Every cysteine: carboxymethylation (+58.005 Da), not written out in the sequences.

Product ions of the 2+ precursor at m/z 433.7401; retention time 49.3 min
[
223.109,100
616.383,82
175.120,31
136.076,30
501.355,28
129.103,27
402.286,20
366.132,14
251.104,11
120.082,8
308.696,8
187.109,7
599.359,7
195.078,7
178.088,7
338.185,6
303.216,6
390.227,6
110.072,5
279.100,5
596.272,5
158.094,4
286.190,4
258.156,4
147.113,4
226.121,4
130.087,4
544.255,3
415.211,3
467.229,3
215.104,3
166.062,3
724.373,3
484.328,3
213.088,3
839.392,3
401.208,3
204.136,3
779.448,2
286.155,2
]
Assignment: SYDVRVK
Match confidence: 0.40
Other candidates: YSDVRVK (0.30); none of these (0.30)
These differ by one swap of neighbours.
Annotation for the leading candidate:
* 147.113 = y1
* 402.286 = y3
* 501.355 = y4
* 616.383 = y5
* 308.696 = y5^2
* 779.448 = y6
* 390.227 = y6^2
* 251.104 = b2
* 366.132 = b3
* 129.103 = y1-H2O
* 130.087 = y1-NH3
* 484.328 = y4-NH3
* 599.359 = y5-NH3
* 223.109 = a2
* 187.109 = int DV-CO
* 215.104 = int DV
* 279.100 = int YD
* 136.076 = imm Y

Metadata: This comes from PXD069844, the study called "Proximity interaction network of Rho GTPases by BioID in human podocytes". Organism(s): Homo sapiens. Digested with trypsin. Instrument = Orbitrap Fusion.